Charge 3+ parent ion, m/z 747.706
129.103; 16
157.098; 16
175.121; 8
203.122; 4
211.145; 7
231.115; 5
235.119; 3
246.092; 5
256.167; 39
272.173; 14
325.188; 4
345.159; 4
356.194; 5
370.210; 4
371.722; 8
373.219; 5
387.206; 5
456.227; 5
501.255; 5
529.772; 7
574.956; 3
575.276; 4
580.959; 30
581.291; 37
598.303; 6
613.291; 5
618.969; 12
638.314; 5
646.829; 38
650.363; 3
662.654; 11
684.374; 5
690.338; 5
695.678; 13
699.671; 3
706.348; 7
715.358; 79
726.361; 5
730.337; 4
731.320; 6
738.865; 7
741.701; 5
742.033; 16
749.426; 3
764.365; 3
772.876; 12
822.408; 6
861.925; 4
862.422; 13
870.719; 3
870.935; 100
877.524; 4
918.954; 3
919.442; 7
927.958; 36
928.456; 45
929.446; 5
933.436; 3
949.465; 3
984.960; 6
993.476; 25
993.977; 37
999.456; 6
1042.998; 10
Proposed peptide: GVVMNPVDHPH[Oxidation]GGGEGRSPIGR, 15% / GVVMNPVDHPHGGGEGRSP[Oxidation]IGR, 15% / GVVMNPVDHP[Oxidation]HGGGEGRSPIGR, 5%
These differ only in where the modification sits.
Observed mass: 2240.096 Da
Fragment assignments, taking the likeliest candidate: 129.103 (a2) | 157.098 (b2) | 175.121 (y1) | 203.122 (VM-CO internal) | 211.145 (PI internal) | 231.115 (VM internal) | 235.119 (HP internal) | 246.092 (MN internal) | 256.167 (b3) | 345.159 (VMN internal) | 371.722 (y7^2) | 387.206 (b4) | 501.255 (b5) | 598.303 (b6) | 638.314 (y13-NH3^2) | 646.829 (y13^2) | 662.654 (y19^3) | 695.678 (y20^3) | 706.348 (y14-H2O^2) | 715.358 (y14^2) | 741.701 (precursor-H2O^3) | 742.033 (precursor-NH3^3) | 764.365 (y15-NH3^2) | 772.876 (y15^2) | 822.408 (y16^2) | 861.925 (y17-H2O^2) | 862.422 (y17-NH3^2) | 870.935 (y17^2) | 918.954 (y18-H2O^2) | 919.442 (y18-NH3^2) | 927.958 (y18^2) | 928.456 (y18^2 13C) | 949.465 (b9) | 984.960 (y19-NH3^2) | 993.476 (y19^2) | 993.977 (y19^2 13C)

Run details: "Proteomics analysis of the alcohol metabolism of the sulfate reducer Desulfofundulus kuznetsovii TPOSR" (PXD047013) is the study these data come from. organism=Desulfofundulus sp. TPOSR. The enzyme used for digestion was trypsin. Fragmentation by HCD; spectra measured on Orbitrap Exploris 480.